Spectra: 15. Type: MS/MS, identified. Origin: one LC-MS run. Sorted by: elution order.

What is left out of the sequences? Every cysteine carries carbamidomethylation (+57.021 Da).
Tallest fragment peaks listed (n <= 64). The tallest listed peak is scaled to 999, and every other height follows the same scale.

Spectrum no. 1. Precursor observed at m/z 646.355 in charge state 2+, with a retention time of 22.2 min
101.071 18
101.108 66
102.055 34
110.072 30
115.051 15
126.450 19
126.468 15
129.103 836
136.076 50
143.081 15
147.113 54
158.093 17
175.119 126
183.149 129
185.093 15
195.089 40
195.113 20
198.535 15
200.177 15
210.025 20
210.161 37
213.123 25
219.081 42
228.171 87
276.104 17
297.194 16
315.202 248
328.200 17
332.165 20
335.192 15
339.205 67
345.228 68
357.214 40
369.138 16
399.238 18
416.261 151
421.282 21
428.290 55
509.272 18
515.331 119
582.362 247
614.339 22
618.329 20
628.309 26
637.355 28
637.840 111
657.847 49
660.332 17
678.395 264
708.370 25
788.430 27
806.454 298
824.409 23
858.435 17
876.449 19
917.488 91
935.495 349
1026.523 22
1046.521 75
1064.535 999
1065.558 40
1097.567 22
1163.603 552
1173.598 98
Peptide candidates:
  KVEEQYVAGLR - 99%
Peak assignments: 175.119 [y1], 345.228 [y3], 416.261 [y4], 515.331 [y5], 678.395 [y6], 806.454 [y7], 935.495 [y8], 1064.535 [y9], 1163.603 [y10], 228.171 [b2], 357.214 [b3], 876.449 [b7], 158.093 [y1-NH3], 328.200 [y3-NH3], 399.238 [y4-NH3], 917.488 [y8-H2O], 1046.521 [y9-H2O], 210.161 [b2-H2O], 339.205 [b3-H2O], 858.435 [b7-H2O], 101.108 [a1], 200.177 [a2], 637.355 [precursor-H2O++], 637.840 [precursor-NH3++], 101.071 [imm. Q], 102.055 [imm. E], 136.076 [imm. Y]

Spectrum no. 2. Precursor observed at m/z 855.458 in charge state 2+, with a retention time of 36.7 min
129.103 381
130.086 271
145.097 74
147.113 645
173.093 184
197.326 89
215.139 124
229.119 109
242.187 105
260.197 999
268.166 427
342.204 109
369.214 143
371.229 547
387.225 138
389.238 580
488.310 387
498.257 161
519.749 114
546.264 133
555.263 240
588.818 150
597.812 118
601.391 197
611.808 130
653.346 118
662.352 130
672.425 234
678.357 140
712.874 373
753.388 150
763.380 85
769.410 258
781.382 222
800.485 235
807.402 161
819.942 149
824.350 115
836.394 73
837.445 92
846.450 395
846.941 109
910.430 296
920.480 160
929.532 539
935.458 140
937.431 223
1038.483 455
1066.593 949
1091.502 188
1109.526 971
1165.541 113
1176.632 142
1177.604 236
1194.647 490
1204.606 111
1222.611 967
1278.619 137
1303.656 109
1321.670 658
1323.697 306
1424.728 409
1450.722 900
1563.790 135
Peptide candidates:
  ATLTEQHEQALVELK - 99%
Peak assignments: 147.113 [y1], 260.197 [y2], 389.238 [y3], 488.310 [y4], 601.391 [y5], 672.425 [y6], 800.485 [y7], 929.532 [y8], 1066.593 [y9], 1194.647 [y10], 1323.697 [y11], 662.352 [y11++], 1424.728 [y12], 712.874 [y12++], 769.410 [y13++], 819.942 [y14++], 173.093 [b2], 387.225 [b4], 781.382 [b7], 910.430 [b8], 1038.483 [b9], 519.749 [b9++], 1109.526 [b10], 555.263 [b10++], 1222.611 [b11], 611.808 [b11++], 1321.670 [b12], 1450.722 [b13], 1563.790 [b14], 129.103 [y1-H2O], 130.086 [y1-NH3], 242.187 [y2-H2O], 371.229 [y3-H2O], 1176.632 [y10-H2O], 1177.604 [y10-NH3], 588.818 [y10-H2O++], 653.346 [y11-H2O++], 268.166 [b3-H2O], 369.214 [b4-H2O], 498.257 [b5-H2O], 763.380 [b7-H2O], 1091.502 [b10-H2O], 546.264 [b10-H2O++], 1204.606 [b11-H2O], 1303.656 [b12-H2O], 145.097 [a2], 753.388 [a7], 846.450 [precursor-H2O++], 846.941 [precursor-NH3++], 215.139 [int(TL)], 229.119 [int(VE)], 342.204 [int(LVE)]

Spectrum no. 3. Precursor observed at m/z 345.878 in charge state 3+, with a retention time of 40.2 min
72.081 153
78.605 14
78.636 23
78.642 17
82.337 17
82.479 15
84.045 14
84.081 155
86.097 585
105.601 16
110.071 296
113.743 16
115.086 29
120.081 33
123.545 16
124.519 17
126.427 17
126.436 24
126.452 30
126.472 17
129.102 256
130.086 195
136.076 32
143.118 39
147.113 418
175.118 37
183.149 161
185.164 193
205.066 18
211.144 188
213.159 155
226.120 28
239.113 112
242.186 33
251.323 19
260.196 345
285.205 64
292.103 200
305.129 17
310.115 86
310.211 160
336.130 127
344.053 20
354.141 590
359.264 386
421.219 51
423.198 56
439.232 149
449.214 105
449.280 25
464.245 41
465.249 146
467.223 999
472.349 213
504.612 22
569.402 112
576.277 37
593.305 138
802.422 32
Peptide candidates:
  HTDLPIVLK - 99%
Peak assignments: 147.113 [y1], 260.196 [y2], 359.264 [y3], 472.349 [y4], 569.402 [y5], 285.205 [y5++], 239.113 [b2], 354.141 [b3], 467.223 [b4], 129.102 [y1-H2O], 130.086 [y1-NH3], 242.186 [y2-H2O], 336.130 [b3-H2O], 449.214 [b4-H2O], 439.232 [a4], 183.149 [int(LP-CO)], 185.164 [int(IV-CO)], 211.144 [int(LP)], 213.159 [int(IV)], 310.211 [int(PIV)], 72.081 [imm. V], 84.081 [imm. K-NH3], 86.097 [imm. L/I], 110.071 [imm. H]

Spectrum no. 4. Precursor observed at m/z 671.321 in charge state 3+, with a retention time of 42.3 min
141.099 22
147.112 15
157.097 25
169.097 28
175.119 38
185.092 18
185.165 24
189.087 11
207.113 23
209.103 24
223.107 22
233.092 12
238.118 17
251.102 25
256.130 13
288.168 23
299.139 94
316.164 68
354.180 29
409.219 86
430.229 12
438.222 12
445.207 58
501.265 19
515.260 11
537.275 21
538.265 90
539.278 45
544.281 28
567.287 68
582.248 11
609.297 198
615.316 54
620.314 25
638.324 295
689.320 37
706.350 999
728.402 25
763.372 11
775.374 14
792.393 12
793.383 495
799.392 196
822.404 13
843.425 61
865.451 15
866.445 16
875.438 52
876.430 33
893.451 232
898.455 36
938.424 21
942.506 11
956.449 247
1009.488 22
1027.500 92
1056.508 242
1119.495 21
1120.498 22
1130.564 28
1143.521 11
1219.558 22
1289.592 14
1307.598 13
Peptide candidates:
  TSQLHAPSAYYSPAESFR - 99%
Peak assignments: 175.119 [y1], 409.219 [y3], 538.265 [y4], 609.297 [y5], 706.350 [y6], 793.383 [y7], 956.449 [y8], 189.087 [b2], 430.229 [b4], 567.287 [b5], 638.324 [b6], 822.404 [b8], 893.451 [b9], 1056.508 [b10], 689.320 [y6-NH3], 775.374 [y7-H2O], 620.314 [b6-H2O], 875.438 [b9-H2O], 438.222 [b9-H2O++], 865.451 [a9], 157.097 [int(PS-CO)], 169.097 [int(AP)], 185.092 [int(PS)], 209.103 [int(HA)], 223.107 [int(YS-CO)], 233.092 [int(YS-H2O)], 238.118 [int(APS-H2O)], 251.102 [int(YS)], 256.130 [int(APS)]
Looks chimeric with: LVTSVDIAPNTGR, 2+, precursor 671.87. Ions: 544.281 [y5], 615.316 [y6], 728.402 [y7], 843.425 [y8]

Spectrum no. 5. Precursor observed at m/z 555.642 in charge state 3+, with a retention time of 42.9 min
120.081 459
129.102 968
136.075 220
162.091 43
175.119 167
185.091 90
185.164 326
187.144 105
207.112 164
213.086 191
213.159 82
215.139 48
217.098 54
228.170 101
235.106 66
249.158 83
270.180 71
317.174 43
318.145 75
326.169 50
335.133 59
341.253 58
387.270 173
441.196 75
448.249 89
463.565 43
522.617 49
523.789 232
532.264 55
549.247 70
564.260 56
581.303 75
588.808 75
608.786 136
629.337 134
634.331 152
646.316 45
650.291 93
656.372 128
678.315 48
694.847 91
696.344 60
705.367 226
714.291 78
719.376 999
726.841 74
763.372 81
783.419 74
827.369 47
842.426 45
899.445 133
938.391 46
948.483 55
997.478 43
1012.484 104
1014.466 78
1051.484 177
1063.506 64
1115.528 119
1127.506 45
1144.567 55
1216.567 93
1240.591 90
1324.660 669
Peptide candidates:
  VKIYDSFRPGDIVR - 99%
Peak assignments: 175.119 [y1], 387.270 [y3], 656.372 [y6], 523.789 [y9++], 581.303 [y10++], 1324.660 [y11], 719.376 [y12++], 783.419 [y13++], 522.617 [y13+++], 228.170 [b2], 341.253 [b3], 1144.567 [y10-NH3], 120.081 [imm. F], 136.075 [imm. Y]

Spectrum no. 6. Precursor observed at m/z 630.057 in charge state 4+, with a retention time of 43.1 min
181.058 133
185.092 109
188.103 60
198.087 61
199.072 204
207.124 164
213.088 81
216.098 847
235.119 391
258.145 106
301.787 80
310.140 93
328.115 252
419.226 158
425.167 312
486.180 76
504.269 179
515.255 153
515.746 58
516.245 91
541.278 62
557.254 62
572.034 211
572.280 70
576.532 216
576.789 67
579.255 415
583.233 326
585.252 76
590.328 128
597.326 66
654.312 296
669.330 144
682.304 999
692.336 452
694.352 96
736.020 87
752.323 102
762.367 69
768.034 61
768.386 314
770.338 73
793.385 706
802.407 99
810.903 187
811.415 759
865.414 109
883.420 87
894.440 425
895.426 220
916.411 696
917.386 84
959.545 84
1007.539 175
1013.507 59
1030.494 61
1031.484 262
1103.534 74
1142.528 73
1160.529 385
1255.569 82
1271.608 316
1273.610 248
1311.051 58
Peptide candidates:
  TNPPDDTGVPHILEHTTLCGSQK - 90%
Peak assignments: 419.226 [y4], 579.255 [y5], 692.336 [y6], 793.385 [y7], 894.440 [y8], 1031.484 [y9], 516.245 [y9++], 1160.529 [y10], 1273.610 [y11], 762.367 [y13++], 810.903 [y14++], 768.034 [y21+++], 216.098 [b2], 258.145 [y2-NH3], 1142.528 [y10-H2O], 802.407 [y14-NH3++], 198.087 [b2-H2O], 199.072 [b2-NH3], 557.254 [b11-H2O++], 188.103 [a2], 310.140 [int(PPD)], 425.167 [int(PPDD)], 486.180 [int(PDDTG)], 583.233 [int(PPDDTG)], 585.252 [int(PDDTGV)], 590.328 [int(PHILE)]

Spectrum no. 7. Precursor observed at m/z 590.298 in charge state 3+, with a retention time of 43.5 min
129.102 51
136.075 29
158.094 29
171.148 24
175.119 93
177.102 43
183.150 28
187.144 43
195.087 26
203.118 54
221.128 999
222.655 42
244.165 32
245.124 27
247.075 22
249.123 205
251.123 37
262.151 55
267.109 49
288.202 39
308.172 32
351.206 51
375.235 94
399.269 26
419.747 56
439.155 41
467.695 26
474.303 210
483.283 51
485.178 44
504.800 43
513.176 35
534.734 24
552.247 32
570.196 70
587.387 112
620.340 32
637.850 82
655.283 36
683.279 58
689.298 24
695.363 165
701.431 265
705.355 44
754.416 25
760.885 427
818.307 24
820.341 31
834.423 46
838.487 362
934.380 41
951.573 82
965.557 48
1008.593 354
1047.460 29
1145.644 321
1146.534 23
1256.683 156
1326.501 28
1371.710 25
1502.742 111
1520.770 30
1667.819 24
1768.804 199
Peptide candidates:
  TFMDEHGIHNIVISR - 99%
Peak assignments: 175.119 [y1], 262.151 [y2], 375.235 [y3], 474.303 [y4], 587.387 [y5], 701.431 [y6], 838.487 [y7], 419.747 [y7++], 951.573 [y8], 1008.593 [y9], 504.800 [y9++], 1145.644 [y10], 637.850 [y11++], 695.363 [y12++], 1520.770 [y13], 760.885 [y13++], 1667.819 [y14], 834.423 [y14++], 249.123 [b2], 818.307 [b7], 534.734 [b9++], 158.094 [y1-NH3], 245.124 [y2-NH3], 1256.683 [y11-H2O], 1371.710 [y12-H2O], 1502.742 [y13-H2O], 221.128 [a2], 195.087 [int(HG)], 247.075 [int(MD)], 267.109 [int(EH)], 308.172 [int(HGI)], 439.155 [int(DEHG)], 513.176 [int(MDEH)]

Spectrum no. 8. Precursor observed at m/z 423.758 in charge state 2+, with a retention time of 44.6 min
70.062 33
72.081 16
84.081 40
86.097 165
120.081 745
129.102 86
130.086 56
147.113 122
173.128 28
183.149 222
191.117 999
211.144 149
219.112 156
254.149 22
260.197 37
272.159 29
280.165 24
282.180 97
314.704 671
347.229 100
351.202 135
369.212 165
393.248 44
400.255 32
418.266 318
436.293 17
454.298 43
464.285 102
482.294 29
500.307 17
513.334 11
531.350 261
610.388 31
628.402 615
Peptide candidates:
  AFPLASIK - 99%
Peak assignments: 147.113 [y1], 260.197 [y2], 347.229 [y3], 418.266 [y4], 531.350 [y5], 628.402 [y6], 314.704 [y6++], 219.112 [b2], 129.102 [y1-H2O], 130.086 [y1-NH3], 400.255 [y4-H2O], 513.334 [y5-H2O], 610.388 [y6-H2O], 191.117 [a2], 183.149 [int(PL-CO)], 211.144 [int(PL)], 254.149 [int(LAS-H2O)], 272.159 [int(LAS)], 282.180 [int(PLA)], 369.212 [int(PLAS)], 482.294 [int(PLASI)], 84.081 [imm. K-NH3], 86.097 [imm. L/I], 120.081 [imm. F]

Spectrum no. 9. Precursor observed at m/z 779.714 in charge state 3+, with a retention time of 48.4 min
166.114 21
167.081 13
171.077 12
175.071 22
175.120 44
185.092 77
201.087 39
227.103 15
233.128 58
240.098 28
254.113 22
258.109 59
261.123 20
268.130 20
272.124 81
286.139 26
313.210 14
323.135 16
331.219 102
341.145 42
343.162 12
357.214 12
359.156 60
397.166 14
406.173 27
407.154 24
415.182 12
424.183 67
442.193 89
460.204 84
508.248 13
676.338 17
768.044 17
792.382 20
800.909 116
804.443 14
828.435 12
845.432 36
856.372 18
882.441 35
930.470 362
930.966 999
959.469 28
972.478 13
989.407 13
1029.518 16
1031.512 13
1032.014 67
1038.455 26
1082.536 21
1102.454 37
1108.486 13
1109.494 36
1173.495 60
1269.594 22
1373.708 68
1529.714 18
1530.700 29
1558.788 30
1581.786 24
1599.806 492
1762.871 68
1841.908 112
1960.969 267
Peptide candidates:
  SSTTTPYPETENALAASLGDRR - 90%
Peak assignments: 175.120 [y1], 331.219 [y2], 166.114 [y2++], 1373.708 [y13], 1599.806 [y15], 1762.871 [y16], 930.470 [y17++], 1960.969 [y18], 1031.512 [y19++], 175.071 [b2], 313.210 [y2-H2O], 828.435 [y8-NH3], 1581.786 [y15-H2O], 1841.908 [y17-H2O], 972.478 [y18-NH3++], 258.109 [b3-H2O], 359.156 [b4-H2O], 460.204 [b5-H2O], 227.103 [int(PE)], 233.128 [int(PY-CO)], 261.123 [int(PY)], 286.139 [int(LGD)]

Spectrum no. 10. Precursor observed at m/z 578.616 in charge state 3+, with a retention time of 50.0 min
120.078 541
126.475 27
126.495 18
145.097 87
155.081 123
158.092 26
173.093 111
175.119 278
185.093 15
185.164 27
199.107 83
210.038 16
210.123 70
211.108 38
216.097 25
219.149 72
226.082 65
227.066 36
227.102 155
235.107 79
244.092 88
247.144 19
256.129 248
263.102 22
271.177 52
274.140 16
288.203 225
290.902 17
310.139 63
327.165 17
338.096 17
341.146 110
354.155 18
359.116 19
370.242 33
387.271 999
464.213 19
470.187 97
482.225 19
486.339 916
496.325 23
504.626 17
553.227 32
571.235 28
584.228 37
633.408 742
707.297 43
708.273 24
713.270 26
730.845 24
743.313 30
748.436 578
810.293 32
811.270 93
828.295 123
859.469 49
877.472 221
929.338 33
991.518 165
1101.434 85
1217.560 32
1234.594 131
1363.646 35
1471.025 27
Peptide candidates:
  ATTPENENEDFVVLR - 99%
Peak assignments: 175.119 [y1], 288.203 [y2], 387.271 [y3], 486.339 [y4], 633.408 [y5], 748.436 [y6], 877.472 [y7], 991.518 [y8], 1234.594 [y10], 1363.646 [y11], 730.845 [y12++], 173.093 [b2], 274.140 [b3], 743.313 [b7], 1101.434 [b10], 158.092 [y1-NH3], 271.177 [y2-NH3], 370.242 [y3-NH3], 859.469 [y7-H2O], 155.081 [b2-H2O], 256.129 [b3-H2O], 482.225 [b5-H2O], 145.097 [a2], 199.107 [int(TP)], 216.097 [int(EN-CO)], 219.149 [int(FV-CO)], 226.082 [int(EN-H2O)], 227.102 [int(PE)], 235.107 [int(DF-CO)], 244.092 [int(EN)], 247.144 [int(FV)], 263.102 [int(DF)], 341.146 [int(PEN)], 470.187 [int(PENE)], 584.228 [int(PENEN)], 713.270 [int(PENENE)]

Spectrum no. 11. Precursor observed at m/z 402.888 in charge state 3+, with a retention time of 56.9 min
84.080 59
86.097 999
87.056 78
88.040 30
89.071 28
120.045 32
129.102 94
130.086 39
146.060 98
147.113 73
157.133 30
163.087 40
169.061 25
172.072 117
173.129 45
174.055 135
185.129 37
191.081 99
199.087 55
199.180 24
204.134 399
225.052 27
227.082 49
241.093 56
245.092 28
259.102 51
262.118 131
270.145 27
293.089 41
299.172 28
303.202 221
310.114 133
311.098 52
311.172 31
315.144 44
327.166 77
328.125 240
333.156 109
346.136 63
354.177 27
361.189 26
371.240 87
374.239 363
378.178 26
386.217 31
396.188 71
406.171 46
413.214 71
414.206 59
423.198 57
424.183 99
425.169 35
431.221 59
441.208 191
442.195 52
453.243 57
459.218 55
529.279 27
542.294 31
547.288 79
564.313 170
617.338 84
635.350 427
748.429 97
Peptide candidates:
  NGSSIVAFAVGGK - 95%
Peak assignments: 147.113 [y1], 204.134 [y2], 748.429 [y8], 172.072 [b2], 259.102 [b3], 346.136 [b4], 459.218 [b5], 129.102 [y1-H2O], 130.086 [y1-NH3], 241.093 [b3-H2O], 328.125 [b4-H2O], 441.208 [b5-H2O], 442.195 [b5-NH3], 87.056 [a1], 431.221 [a5], 84.080 [imm. K-NH3], 86.097 [imm. L/I]

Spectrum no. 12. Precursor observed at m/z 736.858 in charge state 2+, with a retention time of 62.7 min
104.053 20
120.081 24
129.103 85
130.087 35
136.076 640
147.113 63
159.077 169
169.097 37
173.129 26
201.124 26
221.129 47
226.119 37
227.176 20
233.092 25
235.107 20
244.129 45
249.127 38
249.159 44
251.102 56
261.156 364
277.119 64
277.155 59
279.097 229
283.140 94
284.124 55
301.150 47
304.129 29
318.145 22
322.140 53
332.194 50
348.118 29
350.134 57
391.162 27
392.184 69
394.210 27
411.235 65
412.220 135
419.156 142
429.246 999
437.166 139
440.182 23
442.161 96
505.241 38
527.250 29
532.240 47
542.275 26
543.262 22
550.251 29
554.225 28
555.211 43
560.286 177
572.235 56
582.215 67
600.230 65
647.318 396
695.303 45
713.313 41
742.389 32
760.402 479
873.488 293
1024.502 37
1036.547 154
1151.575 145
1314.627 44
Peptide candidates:
  SAYDYLLSMPANK - 99%
Peak assignments: 147.113 [y1], 261.156 [y2], 332.194 [y3], 429.246 [y4], 560.286 [y5], 647.318 [y6], 760.402 [y7], 873.488 [y8], 1036.547 [y9], 1151.575 [y10], 159.077 [b2], 322.140 [b3], 437.166 [b4], 600.230 [b5], 713.313 [b6], 129.103 [y1-H2O], 130.087 [y1-NH3], 244.129 [y2-NH3], 411.235 [y4-H2O], 412.220 [y4-NH3], 543.262 [y5-NH3], 742.389 [y7-H2O], 304.129 [b3-H2O], 419.156 [b4-H2O], 582.215 [b5-H2O], 695.303 [b6-H2O], 572.235 [a5], 169.097 [int(PA)], 173.129 [int(LS-CO)], 201.124 [int(LS)], 227.176 [int(LL)], 235.107 [int(AY)], 249.159 [int(YL-CO)], 251.102 [int(YD-CO)], 277.155 [int(YL)], 279.097 [int(YD)], 283.140 [int(PAN)], 350.134 [int(AYD)], 392.184 [int(DYL)], 442.161 [int(YDY)], 104.053 [imm. M], 136.076 [imm. Y]

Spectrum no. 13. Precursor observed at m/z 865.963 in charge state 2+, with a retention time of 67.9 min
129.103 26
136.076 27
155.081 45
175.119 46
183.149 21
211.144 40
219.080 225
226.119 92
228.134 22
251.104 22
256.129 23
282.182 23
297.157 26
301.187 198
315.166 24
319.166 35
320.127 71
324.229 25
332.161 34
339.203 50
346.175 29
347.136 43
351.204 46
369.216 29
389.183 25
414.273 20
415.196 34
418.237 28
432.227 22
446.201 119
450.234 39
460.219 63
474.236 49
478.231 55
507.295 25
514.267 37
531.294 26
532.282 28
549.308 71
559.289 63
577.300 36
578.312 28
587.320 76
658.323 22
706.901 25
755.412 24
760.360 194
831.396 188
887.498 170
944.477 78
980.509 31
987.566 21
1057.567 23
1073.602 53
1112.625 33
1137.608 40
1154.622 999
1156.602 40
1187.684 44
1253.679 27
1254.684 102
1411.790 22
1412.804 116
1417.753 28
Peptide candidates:
  GGLSYVPLIAPATSNDR - 90%
Peak assignments: 175.119 [y1], 760.360 [y7], 831.396 [y8], 944.477 [y9], 1057.567 [y10], 1154.622 [y11], 1253.679 [y12], 228.134 [b3], 315.166 [b4], 478.231 [b5], 577.300 [b6], 297.157 [b4-H2O], 460.219 [b5-H2O], 559.289 [b6-H2O], 450.234 [a5], 183.149 [int(PL-CO)], 211.144 [int(PL)], 251.104 [int(SY)], 282.182 [int(IAP)], 324.229 [int(PLI)], 136.076 [imm. Y]

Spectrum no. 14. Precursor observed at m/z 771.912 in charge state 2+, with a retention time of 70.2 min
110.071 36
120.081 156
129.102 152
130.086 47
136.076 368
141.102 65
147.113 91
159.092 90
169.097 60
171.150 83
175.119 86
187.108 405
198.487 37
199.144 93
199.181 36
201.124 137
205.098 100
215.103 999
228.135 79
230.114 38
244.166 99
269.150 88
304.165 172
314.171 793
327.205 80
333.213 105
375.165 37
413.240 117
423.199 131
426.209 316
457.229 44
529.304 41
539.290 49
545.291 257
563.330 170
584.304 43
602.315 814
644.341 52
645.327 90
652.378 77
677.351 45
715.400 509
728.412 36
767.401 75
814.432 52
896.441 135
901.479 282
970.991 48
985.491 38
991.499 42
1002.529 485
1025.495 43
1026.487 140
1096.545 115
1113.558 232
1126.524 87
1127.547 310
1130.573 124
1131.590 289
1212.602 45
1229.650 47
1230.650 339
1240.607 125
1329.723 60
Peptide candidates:
  DVVVQTWLGPDSVK - 99%
Peak assignments: 147.113 [y1], 333.213 [y3], 545.291 [y5], 602.315 [y6], 715.400 [y7], 901.479 [y8], 1002.529 [y9], 1130.573 [y10], 1229.650 [y11], 215.103 [b2], 314.171 [b3], 413.240 [b4], 129.102 [y1-H2O], 130.086 [y1-NH3], 584.304 [y6-H2O], 985.491 [y9-NH3], 1113.558 [y10-NH3], 187.108 [a2], 171.150 [int(VV-CO)], 199.144 [int(VV)], 228.135 [int(VQ)], 230.114 [int(QT)], 327.205 [int(VVQ)], 159.092 [imm. W]

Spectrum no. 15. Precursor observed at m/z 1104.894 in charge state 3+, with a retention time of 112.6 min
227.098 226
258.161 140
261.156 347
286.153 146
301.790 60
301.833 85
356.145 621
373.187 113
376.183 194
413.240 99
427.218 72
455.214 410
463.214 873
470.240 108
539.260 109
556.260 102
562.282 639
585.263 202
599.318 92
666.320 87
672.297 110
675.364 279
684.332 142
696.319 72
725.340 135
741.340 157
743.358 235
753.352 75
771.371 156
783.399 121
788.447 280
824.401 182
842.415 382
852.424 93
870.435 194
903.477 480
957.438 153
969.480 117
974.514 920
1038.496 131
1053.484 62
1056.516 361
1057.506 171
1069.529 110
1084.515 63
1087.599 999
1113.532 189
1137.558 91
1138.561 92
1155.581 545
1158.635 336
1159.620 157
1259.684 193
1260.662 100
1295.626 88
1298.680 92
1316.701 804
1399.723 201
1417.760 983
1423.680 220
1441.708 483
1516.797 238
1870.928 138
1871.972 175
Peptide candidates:
  WVSPSWVDVVGTQPEEVTGTAIADLIVSDNK - 98%
Peak assignments: 261.156 [y2], 376.183 [y3], 463.214 [y4], 562.282 [y5], 675.364 [y6], 788.447 [y7], 903.477 [y8], 974.514 [y9], 1087.599 [y10], 1158.635 [y11], 1259.684 [y12], 1316.701 [y13], 1417.760 [y14], 1871.972 [y18], 286.153 [b2], 373.187 [b3], 470.240 [b4], 743.358 [b6], 842.415 [b7], 957.438 [b8], 1056.516 [b9], 1155.581 [b10], 1441.708 [b13], 1298.680 [y13-H2O], 1399.723 [y14-H2O], 539.260 [b5-H2O], 725.340 [b6-H2O], 824.401 [b7-H2O], 1038.496 [b9-H2O], 1137.558 [b10-H2O], 1295.626 [b12-H2O], 1423.680 [b13-H2O], 258.161 [a2], 356.145 [int(PEE)], 413.240 [int(VDVV)], 455.214 [int(PEEV)], 556.260 [int(PEEVT)], 585.263 [int(PSWVD)], 684.332 [int(PSWVDV)], 1138.561 [b10-H2O isotope]

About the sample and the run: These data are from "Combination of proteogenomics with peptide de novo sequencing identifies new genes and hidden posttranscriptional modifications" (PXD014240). The sample is from Sordaria macrospora. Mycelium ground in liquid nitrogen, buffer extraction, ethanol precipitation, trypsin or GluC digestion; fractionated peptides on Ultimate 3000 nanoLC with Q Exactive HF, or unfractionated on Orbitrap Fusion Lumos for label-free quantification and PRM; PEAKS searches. Recorded for this sample: strain: R19027 (wild type); genotype: wild type; genome: PRJNA391581; material: mycelium; time: 7 days; medium: BMM liquid medium; method: trypsin digestion, pH 8. Proteolysis: trypsin.